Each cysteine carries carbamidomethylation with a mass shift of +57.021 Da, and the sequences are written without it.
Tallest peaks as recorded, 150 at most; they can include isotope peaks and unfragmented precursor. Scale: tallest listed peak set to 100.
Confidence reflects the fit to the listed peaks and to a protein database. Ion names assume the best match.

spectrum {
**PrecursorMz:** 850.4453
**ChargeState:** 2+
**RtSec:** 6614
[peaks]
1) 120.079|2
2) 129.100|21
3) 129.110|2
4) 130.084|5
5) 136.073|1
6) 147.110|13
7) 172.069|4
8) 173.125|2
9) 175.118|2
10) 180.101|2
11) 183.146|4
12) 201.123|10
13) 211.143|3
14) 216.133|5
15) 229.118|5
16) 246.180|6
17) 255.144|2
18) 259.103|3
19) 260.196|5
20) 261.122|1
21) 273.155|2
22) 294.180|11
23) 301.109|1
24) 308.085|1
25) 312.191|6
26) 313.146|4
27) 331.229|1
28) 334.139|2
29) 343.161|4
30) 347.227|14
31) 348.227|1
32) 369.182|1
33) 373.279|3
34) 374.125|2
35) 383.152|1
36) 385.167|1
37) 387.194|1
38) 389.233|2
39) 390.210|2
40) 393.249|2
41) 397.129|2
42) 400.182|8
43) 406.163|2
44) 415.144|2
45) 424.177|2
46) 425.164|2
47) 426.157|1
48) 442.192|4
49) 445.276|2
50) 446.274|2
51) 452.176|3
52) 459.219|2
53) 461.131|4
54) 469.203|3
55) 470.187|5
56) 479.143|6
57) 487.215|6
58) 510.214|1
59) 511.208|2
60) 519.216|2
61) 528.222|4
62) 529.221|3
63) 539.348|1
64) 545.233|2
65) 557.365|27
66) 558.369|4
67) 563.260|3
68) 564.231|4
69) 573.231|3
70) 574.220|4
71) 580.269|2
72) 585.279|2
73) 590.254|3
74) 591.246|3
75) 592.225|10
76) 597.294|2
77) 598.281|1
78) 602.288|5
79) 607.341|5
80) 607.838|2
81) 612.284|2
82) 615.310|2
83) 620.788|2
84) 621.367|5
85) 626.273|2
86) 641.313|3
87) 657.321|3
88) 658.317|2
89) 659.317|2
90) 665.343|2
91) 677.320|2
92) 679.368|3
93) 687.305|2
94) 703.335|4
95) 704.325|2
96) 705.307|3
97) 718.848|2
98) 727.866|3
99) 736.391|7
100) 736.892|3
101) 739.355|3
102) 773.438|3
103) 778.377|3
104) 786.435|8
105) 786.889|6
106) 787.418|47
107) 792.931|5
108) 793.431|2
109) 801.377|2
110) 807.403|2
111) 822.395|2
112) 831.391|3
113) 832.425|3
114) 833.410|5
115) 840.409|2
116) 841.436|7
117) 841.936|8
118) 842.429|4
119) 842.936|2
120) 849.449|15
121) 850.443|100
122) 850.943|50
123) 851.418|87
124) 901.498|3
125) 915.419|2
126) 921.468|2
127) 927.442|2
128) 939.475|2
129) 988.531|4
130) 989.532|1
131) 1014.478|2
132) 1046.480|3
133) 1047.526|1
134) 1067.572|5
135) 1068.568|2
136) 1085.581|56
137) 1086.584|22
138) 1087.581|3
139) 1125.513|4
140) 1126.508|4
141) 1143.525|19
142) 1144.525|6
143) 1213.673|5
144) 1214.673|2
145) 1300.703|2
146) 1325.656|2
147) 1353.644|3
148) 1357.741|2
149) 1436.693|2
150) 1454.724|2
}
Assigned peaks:
147.110 → y1
246.180 → y2
347.227 → y3
557.365 → y5
773.438 → y7
901.498 → y9
988.531 → y10
1085.581 → y11
1213.673 → y12
607.341 → y12++
1300.703 → y13
1357.741 → y14
679.368 → y14++
736.391 → y15++
792.931 → y16++
229.118 → b2
343.161 → b3
400.182 → b4
487.215 → b5
615.310 → b6
927.442 → b10
1014.478 → b11
1143.525 → b12
620.788 → b13++
1353.644 → b14
1454.724 → b15
727.866 → b15++
130.084 → y1-NH3
539.348 → y5-H2O
1067.572 → y11-H2O
383.152 → b4-NH3
469.203 → b5-H2O
470.187 → b5-NH3
597.294 → b6-H2O
598.281 → b6-NH3
1125.513 → b12-H2O
563.260 → b12-H2O++
612.284 → b13-NH3++
1436.693 → b15-H2O
718.848 → b15-H2O++
201.123 → a2
459.219 → a5
841.436 → p-H2O++
841.936 → p-NH3++
850.443 → p++
211.143 → internal PI
216.133 → internal SK
255.144 → internal GSK-H2O
259.103 → internal NGS
273.155 → internal GSK
294.180 → internal PIT-H2O
312.191 → internal PIT
529.221 → internal PSGASE
348.227 → y3 M+1
558.369 → y5 M+1
607.838 → y12++ M+1
736.892 → y15++ M+1
793.431 → y16++ M+1
850.943 → p++ M+1
989.532 → y10 M+1
1068.568 → y11-H2O M+1
1086.584 → y11 M+1
1087.581 → y11 M+2
1126.508 → b12-H2O M+1
1144.525 → b12 M+1
1214.673 → y12 M+1
What it could be:
- DLNGSKPSGASEPITVK, probability 0.99
PTMs: none; Calculated mass: 1698.8788 Da; Intensity explained: 57%; Bond coverage: 15 of 16; Source protein: ELAV-like protein (elavl1b, A0A2R8QTX4); Protein positions: 202-218; Residues the ladder does not order: G9-A10

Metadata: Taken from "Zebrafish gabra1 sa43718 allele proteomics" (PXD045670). The specimen is from Danio rerio. Experimental condition: material: whole brain homogenate. The protease used was trypsin. Which instrument? Q Exactive.